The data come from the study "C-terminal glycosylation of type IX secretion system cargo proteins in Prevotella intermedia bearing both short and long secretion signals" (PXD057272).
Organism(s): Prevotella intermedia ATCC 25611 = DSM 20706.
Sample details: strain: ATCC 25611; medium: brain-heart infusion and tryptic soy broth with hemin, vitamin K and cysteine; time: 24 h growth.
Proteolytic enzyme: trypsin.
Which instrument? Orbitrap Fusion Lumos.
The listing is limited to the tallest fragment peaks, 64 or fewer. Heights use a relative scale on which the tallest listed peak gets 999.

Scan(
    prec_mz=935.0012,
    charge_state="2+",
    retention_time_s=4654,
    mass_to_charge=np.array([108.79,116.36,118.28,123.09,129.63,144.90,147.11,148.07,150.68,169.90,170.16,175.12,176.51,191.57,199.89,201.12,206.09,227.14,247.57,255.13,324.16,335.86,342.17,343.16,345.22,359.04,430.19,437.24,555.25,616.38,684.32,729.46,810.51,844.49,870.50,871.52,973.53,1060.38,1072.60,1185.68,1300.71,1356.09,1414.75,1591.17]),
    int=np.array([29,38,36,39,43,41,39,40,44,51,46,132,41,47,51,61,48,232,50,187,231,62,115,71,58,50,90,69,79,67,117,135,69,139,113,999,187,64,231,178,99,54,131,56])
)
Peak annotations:
y1: 175.12
internal LS: 201.12
a2: 227.14
b2: 255.13
b3-H2O: 324.16
b3: 342.17
internal LND: 343.16
y3: 345.22
internal SLND: 430.19
b4-H2O: 437.24
y6: 616.38
b6: 684.32
y7: 729.46
y8: 844.49
y9: 973.53
y10: 1072.60
y11: 1185.68
y12: 1300.71
y13: 1414.75
Suggested sequence: [Delta:H(2)C(2)]-DLSLNDIVEDIATVVAR - very likely
Modified residues: an acetaldehyde adduct on the N-terminus; Mass error: -0.7 ppm; Protein match: Pyrophosphate--fructose 6-phosphate 1-phosphotransferase (pfp, A0A2M8TLD3); Residues: 276-292; Protein's organism: Prevotella intermedia